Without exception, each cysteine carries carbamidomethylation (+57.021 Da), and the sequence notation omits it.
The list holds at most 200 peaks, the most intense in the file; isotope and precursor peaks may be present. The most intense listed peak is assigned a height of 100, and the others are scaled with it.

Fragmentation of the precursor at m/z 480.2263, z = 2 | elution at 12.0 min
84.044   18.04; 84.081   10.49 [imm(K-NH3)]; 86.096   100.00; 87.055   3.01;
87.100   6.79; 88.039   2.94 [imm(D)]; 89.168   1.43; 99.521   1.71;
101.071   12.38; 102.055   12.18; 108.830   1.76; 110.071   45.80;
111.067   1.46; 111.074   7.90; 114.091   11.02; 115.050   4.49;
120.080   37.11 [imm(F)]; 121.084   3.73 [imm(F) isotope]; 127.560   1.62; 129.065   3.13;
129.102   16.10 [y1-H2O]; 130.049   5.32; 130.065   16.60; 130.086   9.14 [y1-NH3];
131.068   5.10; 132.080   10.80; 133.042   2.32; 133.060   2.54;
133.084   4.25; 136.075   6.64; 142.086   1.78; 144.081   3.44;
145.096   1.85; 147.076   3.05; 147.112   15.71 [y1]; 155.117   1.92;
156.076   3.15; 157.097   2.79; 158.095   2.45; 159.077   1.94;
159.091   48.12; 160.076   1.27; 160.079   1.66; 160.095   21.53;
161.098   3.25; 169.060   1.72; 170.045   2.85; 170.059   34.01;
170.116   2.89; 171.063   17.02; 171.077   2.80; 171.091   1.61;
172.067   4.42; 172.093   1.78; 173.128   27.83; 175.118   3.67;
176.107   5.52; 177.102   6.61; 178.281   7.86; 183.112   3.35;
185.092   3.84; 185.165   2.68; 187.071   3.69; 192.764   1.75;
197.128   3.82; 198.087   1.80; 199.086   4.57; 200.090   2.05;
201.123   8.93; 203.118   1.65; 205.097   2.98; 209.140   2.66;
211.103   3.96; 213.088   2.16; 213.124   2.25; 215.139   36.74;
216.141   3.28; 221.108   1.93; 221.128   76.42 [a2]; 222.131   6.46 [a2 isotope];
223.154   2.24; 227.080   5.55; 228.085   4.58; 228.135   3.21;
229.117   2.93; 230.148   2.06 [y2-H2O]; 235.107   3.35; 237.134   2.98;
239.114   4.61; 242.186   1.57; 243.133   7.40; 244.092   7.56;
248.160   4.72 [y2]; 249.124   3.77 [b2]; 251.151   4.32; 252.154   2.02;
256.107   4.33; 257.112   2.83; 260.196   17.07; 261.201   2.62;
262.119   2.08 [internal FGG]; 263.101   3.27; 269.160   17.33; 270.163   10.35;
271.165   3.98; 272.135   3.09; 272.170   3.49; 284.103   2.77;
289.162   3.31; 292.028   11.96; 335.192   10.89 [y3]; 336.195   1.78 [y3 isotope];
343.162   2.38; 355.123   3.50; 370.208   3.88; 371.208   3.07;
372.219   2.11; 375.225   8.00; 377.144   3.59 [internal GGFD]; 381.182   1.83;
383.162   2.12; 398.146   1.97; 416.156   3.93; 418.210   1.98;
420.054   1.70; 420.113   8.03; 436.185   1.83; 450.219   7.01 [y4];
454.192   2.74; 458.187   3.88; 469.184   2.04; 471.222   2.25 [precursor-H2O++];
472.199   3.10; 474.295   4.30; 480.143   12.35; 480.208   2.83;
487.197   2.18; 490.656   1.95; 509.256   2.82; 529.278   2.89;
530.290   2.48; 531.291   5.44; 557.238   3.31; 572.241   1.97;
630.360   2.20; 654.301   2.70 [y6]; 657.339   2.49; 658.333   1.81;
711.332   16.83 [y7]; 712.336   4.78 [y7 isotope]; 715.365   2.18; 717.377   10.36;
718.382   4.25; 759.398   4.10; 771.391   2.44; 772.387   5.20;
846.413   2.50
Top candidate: TFGGFDSTK
How sure: almost certain, 99%
Molecular formula: C43H62N10O15 | Error: -1.6 ppm | Intensity explained: 22% | Precursor neutral mass: 958.438 Da | Stretches of unproven order: T1-F2, G4-F5

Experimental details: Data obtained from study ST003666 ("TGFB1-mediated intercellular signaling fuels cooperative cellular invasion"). The sample material stems from Homo sapiens. Experimental condition: material: conditioned medium; strain: leader subpopulation. Digestion: trypsin. Note that the data were acquired on Thermo Orbitrap Fusion Lumos Tribrid with HCD fragmentation.